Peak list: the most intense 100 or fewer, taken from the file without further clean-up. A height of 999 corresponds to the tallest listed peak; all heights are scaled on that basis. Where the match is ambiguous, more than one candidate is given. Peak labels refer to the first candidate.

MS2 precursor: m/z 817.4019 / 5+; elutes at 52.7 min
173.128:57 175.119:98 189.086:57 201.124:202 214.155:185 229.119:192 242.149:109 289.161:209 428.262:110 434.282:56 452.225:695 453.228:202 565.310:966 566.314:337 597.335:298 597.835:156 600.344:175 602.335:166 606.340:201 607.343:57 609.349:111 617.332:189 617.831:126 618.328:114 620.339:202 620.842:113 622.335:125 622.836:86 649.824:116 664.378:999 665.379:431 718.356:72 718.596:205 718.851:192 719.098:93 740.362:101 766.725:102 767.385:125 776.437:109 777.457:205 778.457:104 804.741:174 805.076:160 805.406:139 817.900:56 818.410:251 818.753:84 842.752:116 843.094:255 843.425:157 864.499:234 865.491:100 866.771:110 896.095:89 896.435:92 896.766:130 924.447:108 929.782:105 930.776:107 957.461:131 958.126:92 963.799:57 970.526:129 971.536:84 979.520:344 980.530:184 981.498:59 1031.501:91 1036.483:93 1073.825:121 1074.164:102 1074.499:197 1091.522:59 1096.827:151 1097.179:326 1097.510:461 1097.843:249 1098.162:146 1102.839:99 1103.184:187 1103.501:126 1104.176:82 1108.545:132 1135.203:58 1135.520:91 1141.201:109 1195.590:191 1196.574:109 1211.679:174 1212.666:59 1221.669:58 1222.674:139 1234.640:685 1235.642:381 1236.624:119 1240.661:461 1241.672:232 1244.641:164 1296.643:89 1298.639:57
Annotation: 175.119 -> y1, 289.161 -> y2, 452.225 -> y3, 565.310 -> y4, 664.378 -> y5, 777.457 -> y6, 864.499 -> y7, 979.520 -> y8, 1108.545 -> y9, 1195.590 -> y10, 1296.643 -> y11, 229.119 -> b2, 1031.501 -> b10, 766.725 -> b21³⁺, 804.741 -> b22³⁺, 842.752 -> b23³⁺, 896.095 -> b24³⁺, 929.782 -> b25³⁺, 1073.825 -> b29³⁺, 1102.839 -> b30³⁺, 1091.522 -> y9-NH3, 201.124 -> a2, 453.228 -> y3 13C, 566.314 -> y4 13C, 665.379 -> y5 13C, 778.457 -> y6 13C, 805.076 -> b22³⁺ 13C, 805.406 -> b22³⁺ 13C2, 843.094 -> b23³⁺ 13C, 843.425 -> b23³⁺ 13C2, 896.435 -> b24³⁺ 13C, 896.766 -> b24³⁺ 13C2, 980.530 -> y8 13C, 1074.164 -> b29³⁺ 13C, 1074.499 -> b29³⁺ 13C2
Hits:
#1 VEATKNETSAPFKERPTPSLNNNC(cam)TTSEDSLVLYNR | 0.99
Modified residues: carbamidomethylation on C24; Backbone bonds with an ion: 17 of 35; Organism: Homo sapiens; Residues whose order the peaks leave open: V1-E2, A3-A10, P11-N21

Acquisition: Species sampled: Homo sapiens. Conditions of this sample: extract: whole proteome; method: triplex SILAC (light/medium/heavy), basic reversed-phase fractionation, Q Exactive; silac mix: light DMSO, medium lenalidomide 1 uM, heavy lenalidomide 10 uM; fraction: 03. Enzyme: trypsin. MS/MS fragmentation: HCD.